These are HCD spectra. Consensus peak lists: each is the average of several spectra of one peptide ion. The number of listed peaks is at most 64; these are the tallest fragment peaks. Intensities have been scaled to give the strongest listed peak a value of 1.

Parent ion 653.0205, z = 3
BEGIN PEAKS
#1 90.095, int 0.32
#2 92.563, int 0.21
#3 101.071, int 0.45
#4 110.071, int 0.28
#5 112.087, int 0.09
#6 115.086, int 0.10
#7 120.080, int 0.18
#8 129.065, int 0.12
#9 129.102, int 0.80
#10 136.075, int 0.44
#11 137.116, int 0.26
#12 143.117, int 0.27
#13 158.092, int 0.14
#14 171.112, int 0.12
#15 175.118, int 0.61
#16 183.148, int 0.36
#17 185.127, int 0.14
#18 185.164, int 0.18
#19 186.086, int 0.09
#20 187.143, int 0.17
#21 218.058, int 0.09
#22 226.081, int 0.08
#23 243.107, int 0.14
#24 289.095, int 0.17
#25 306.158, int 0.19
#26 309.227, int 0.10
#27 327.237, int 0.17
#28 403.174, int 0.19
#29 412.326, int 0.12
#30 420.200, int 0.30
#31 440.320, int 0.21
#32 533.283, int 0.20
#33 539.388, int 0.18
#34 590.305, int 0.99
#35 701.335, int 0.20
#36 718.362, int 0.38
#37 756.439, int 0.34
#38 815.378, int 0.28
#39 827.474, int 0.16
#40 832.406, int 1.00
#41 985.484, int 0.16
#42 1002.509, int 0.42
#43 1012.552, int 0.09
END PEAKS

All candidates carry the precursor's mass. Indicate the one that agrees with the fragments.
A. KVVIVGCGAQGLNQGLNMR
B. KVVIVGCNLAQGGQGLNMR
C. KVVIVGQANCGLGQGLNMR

A, KVVIVGCGAQGLNQGLNMR. b and y ions with a match: 14 for A, 10 for B and 10 for C.

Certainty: confident, 99%
Annotation:
- y7, 832.406
- y5, 590.305
- y1, 175.118
- immonium Q, 101.071
- y9, 1002.509
- y6, 718.362
- b8, 756.439
- y3, 420.200
- y7-17, 815.378
- int GL-28, 143.117
- b4, 440.320
- y4, 533.283
- y6-17, 701.335
- y2, 306.158
- y3-17, 403.174
- b5, 539.388
- int GCGA, 289.095
- b3, 327.237
- y9-17, 985.484
- b9, 827.474
- int NQ, 243.107
- y1-17, 158.092
- int GL, 171.112
- a4, 412.326
- int GA, 129.065
- b3-18, 309.227
- b11, 1012.552
- int QG, 186.086
- int GCG, 218.058
- immonium R-17, 112.087